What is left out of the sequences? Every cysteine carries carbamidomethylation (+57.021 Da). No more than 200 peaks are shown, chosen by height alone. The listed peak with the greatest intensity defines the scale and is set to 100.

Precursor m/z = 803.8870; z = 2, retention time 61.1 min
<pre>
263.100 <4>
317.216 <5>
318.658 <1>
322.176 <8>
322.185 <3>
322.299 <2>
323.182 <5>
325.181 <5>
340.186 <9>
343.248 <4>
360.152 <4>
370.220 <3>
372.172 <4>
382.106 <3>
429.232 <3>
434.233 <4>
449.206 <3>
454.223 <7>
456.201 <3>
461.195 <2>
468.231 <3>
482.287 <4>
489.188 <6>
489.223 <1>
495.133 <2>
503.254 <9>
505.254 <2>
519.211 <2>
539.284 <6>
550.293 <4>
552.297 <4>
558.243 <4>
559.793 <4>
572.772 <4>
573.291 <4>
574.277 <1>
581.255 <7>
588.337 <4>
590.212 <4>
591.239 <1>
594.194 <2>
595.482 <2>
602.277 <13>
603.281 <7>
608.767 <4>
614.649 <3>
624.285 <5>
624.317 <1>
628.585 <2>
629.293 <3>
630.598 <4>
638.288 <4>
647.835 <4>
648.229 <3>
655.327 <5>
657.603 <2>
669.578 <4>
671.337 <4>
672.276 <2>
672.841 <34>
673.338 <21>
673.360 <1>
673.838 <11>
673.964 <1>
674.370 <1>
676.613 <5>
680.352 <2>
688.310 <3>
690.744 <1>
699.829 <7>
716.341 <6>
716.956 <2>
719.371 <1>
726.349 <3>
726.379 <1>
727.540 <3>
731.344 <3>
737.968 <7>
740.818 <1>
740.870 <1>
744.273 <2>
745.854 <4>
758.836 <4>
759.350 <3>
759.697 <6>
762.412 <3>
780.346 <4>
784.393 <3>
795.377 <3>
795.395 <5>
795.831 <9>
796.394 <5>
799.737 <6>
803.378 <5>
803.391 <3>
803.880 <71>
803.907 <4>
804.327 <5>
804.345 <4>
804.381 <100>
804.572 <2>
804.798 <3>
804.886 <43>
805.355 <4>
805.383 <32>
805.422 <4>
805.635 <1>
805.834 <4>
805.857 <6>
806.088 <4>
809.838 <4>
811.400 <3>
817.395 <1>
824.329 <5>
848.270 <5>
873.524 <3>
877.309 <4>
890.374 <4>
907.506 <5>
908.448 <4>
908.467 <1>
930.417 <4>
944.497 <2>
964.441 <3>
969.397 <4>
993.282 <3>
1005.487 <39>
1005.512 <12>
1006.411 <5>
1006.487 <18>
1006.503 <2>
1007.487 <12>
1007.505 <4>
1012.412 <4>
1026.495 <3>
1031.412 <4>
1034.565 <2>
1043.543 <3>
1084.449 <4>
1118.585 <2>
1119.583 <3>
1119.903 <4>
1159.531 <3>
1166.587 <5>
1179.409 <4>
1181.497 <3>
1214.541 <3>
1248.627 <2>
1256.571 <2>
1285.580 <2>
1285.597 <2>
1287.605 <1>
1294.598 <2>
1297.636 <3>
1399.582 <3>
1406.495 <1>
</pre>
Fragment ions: 322.185: y2, 550.293: y4, 780.346: y6, 908.448: y7, 1005.512: y8, 503.254: y8²⁺, 1118.585: y9, 559.793: y9²⁺, 624.317: y10²⁺, 672.841: y11²⁺, 263.100: b2, 360.152: b3, 489.188: b4, 602.277: b5, 1285.580: b11, 795.377: prec-NH3²⁺, 803.880: prec²⁺, 603.281: b5 13C, 673.338: y11²⁺ 13C, 673.838: y11²⁺ 13C2
Best candidate: FDPEIPKDDLDFR [confident, 99%]
Modified residues: none
Calculated mass: 1605.7675 Da
Mass error: -5.0 ppm
Explained intensity: 24%
Backbone bonds with an ion: 8 of 12
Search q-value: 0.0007
Order taken from the database: F1-D2, L10-D11, F12-R13

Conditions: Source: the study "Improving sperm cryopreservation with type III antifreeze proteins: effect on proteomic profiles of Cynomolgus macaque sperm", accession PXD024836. Sample details: organism: Macaca fascicularis; material: sperm. Protein cleavage by trypsin. Instrument of acquisition: timsTOF Pro.